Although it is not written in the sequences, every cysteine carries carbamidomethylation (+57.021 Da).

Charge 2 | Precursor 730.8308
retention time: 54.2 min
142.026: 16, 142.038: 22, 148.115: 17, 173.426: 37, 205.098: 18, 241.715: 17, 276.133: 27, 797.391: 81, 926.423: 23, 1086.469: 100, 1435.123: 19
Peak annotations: y8 797.391 | y9 +E 926.423 | y10 +C 1086.469 | b2 +FG 205.098 | b3 +A 276.133
Call: FGAVCEPNAEGPGR [90%]
Modified residues: only the fixed ones
Monoisotopic mass: 1459.6514 Da
Explained intensity: 66%
Bonds covered: 5 of 13
Source protein: Agrin (AGRN, O00468)
Neutral mass: 1459.647 Da
Peptide ends: one end was not made by the enzyme

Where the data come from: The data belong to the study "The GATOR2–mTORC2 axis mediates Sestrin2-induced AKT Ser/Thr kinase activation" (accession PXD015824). Species of origin: Homo sapiens. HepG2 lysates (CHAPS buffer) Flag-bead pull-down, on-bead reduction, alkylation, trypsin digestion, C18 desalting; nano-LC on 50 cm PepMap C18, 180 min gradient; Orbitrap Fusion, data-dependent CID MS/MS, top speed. Sample details: strain: HepG2; material: cell lysate; extract: anti-Flag pull-down; time: 24 h after adenovirus. Enzyme: trypsin. Instrument: Orbitrap Fusion; fragmentation: HCD.